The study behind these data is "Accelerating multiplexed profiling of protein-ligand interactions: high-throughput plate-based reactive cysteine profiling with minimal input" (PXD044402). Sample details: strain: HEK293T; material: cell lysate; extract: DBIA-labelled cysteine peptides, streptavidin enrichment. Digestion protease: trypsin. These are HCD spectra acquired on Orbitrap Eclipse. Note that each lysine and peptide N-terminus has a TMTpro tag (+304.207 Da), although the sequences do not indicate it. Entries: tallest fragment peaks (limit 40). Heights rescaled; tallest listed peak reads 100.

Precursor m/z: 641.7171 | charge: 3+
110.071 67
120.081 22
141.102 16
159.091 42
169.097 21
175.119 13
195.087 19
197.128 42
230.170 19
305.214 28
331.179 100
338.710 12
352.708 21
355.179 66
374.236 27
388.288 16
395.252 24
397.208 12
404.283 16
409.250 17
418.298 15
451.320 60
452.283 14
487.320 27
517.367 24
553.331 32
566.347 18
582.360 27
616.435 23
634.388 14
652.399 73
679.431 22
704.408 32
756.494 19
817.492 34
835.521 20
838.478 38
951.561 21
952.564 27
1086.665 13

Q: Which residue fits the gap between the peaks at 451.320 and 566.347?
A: Taking the difference yields 115.027, in agreement with aspartate (D), residue mass 115.027.

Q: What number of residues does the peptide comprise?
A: Its length is 11 residues.

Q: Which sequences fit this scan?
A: FTVWLHGVLDK
P(correct): 0.99

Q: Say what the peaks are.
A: 110.071 (immonium H) | 120.081 (immonium F) | 159.091 (immonium W) | 305.214 (whole tag) | 451.320 (y1) | 452.283 (b1) | 553.331 (b2) | 566.347 (y2) | 634.388 (b3-18) | 652.399 (b3) | 679.431 (y3) | 835.521 (y5) | 838.478 (b4) | 951.561 (b5)

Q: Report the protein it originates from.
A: Zinc finger CCCH domain-containing protein 14 (ZC3H14, Q6PJT7), residues 62 to 72.

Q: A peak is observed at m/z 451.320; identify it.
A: The identity of the m/z 451.320 peak is y1: the last residue (K), charge 1+.

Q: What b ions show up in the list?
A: b1, b2, b3, b4 and b5.

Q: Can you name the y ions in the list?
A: y1, y2, y3 and y5.